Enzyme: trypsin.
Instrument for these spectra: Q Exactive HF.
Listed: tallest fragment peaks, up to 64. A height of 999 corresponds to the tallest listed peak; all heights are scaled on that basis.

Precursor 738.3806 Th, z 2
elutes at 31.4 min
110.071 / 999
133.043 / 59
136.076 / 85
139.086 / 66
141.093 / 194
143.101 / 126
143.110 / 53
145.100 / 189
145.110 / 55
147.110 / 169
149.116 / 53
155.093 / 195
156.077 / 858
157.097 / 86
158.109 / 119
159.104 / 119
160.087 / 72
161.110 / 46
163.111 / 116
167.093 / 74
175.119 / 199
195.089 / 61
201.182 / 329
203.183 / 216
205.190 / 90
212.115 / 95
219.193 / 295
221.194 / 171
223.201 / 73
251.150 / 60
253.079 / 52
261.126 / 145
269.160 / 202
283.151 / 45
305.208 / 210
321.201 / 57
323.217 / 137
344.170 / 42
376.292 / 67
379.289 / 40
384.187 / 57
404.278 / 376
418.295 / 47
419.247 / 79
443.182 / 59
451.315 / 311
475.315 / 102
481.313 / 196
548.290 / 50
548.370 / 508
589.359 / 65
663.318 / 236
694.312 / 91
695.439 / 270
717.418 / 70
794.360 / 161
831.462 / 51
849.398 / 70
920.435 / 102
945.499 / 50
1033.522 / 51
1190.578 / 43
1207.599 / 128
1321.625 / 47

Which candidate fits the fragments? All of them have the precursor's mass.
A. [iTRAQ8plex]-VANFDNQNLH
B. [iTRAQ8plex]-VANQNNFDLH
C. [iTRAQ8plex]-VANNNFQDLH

Which one? B, [iTRAQ8plex]-VANQNNFDLH.

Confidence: very strong
Ions assigned:
y1	156.08
y2	269.16
y3	384.19
b1	404.28
b2	475.32
b3	589.36
b4	717.42
b5	831.46
b6	945.50
b8	1207.60
y2-H2O	251.15
b8-NH3	1190.58
imm(H)	110.07